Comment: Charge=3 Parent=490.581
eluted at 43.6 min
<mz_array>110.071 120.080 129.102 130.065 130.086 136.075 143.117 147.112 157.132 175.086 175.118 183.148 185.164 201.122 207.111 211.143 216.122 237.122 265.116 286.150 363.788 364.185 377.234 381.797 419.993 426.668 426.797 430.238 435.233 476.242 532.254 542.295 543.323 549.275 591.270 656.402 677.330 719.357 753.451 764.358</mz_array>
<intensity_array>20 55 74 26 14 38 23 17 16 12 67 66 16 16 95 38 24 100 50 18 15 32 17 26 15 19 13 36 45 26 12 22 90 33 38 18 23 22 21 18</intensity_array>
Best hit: TYVLQTSQNPYR (confident, 99%)
Mods: none | Intensity explained: 32% | Bond coverage: 7 of 11 | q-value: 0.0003 | From protein: Putative monohem cytochrome c (NITMOv2_3641, A0A0K2GGE8) | Location: 188-199 | Organism: Nitrospira moscoviensis | Precursor neutral mass: 1468.721 Da | Order not fixed by the main ion series: T1-Y2, L4-T6, P10-Y11
Peak annotations: Y immonium = 136.08 | y1 = 175.12 | a2 = 237.12 | b2 = 265.12 | b3 = 364.19 | y3 = 435.23 | y4-NH3 = 532.25 | y4 = 549.28 | y5 = 677.33 | y6 = 764.36

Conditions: The sample was prepared from Nitrospira moscoviensis. Sample details: run type: fraction series; strain: M-1; genome: NZ_CP011801.1; material: cells; medium: NOB mineral salts medium with nitrite; setting: membrane bioreactor, steady state; extract: soluble protein fraction, high pH reversed-phase fractionated; fraction: high pH fraction 4. Proteolysis was carried out with trypsin. MS instrument: Q Exactive.